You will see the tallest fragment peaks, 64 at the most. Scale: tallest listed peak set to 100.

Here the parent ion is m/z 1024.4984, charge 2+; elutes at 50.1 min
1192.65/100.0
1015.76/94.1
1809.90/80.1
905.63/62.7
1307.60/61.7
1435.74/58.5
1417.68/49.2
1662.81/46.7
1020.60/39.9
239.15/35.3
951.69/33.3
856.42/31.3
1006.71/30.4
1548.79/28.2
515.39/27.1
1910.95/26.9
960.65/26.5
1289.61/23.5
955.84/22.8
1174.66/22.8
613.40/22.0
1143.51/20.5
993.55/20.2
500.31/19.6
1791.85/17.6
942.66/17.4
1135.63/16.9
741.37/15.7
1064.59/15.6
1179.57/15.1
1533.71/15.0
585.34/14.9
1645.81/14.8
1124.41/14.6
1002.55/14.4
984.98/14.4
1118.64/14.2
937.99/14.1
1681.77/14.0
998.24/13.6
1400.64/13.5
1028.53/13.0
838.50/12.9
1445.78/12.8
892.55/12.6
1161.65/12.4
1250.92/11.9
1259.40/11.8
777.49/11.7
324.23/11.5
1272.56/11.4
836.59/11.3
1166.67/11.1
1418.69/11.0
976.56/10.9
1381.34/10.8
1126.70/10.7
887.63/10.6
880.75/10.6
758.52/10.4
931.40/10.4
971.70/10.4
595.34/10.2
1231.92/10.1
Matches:
1) HTFNIQDGDDFQDRVLK	0.99
Mods: none; Formula: C89H134N26O30; Theoretical neutral mass: 2046.9759 Da; Error: +3.1 ppm; Bonds covered: 13 of 16; Protein: Thioredoxin, mitochondrial isoform X1 (TXN2, A0ABM5GEU5); Residues whose order the peaks leave open: Q12-D13, R14-L16
Peaks accounted for:
1192.65/100.0 y10
1015.76/94.1 p-H2O^2
1809.90/80.1 y15
905.63/62.7 y7 or y15^2
1307.60/61.7 y11
1435.74/58.5 y12
1417.68/49.2 unknown
1662.81/46.7 y14
1020.60/39.9 y8
239.15/35.3 b2
951.69/33.3 b16^2
856.42/31.3 b7
1006.71/30.4 unknown
1548.79/28.2 y13
515.39/27.1 y4
1910.95/26.9 y16
960.65/26.5 unknown
1289.61/23.5 y11-H2O
955.84/22.8 unknown
1174.66/22.8 y10-H2O
613.40/22.0 b5 or y5-NH3
1143.51/20.5 b10
993.55/20.2 unknown
500.31/19.6 b4
1791.85/17.6 y15-H2O
942.66/17.4 unknown
1135.63/16.9 y9
741.37/15.7 b6
1064.59/15.6 unknown
1179.57/15.1 unknown
1533.71/15.0 b13
585.34/14.9 a5
1645.81/14.8 y14-NH3
1124.41/14.6 unknown
1002.55/14.4 y8-H2O
984.98/14.4 unknown
1118.64/14.2 y9-NH3
937.99/14.1 unknown
1681.77/14.0 unknown
998.24/13.6 unknown
1400.64/13.5 b12-H2O
1028.53/13.0 b9
838.50/12.9 b7-H2O
1445.78/12.8 unknown
892.55/12.6 unknown
1161.65/12.4 unknown
1250.92/11.9 unknown
1259.40/11.8 unknown
777.49/11.7 unknown
324.23/11.5 unknown
1272.56/11.4 b11-H2O
836.59/11.3 unknown
1166.67/11.1 unknown
1418.69/11.0 unknown
976.56/10.9 unknown
1381.34/10.8 unknown
1126.70/10.7 unknown
887.63/10.6 y7-H2O
880.75/10.6 unknown
758.52/10.4 y6
931.40/10.4 unknown
971.70/10.4 unknown
595.34/10.2 b5-H2O
1231.92/10.1 unknown

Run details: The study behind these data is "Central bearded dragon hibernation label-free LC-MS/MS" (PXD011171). Biological source: Pogona vitticeps. enzyme=trypsin. Spectrometer: Orbitrap Fusion Lumos. The fragment scans are low resolution (about ±0.5 m/z).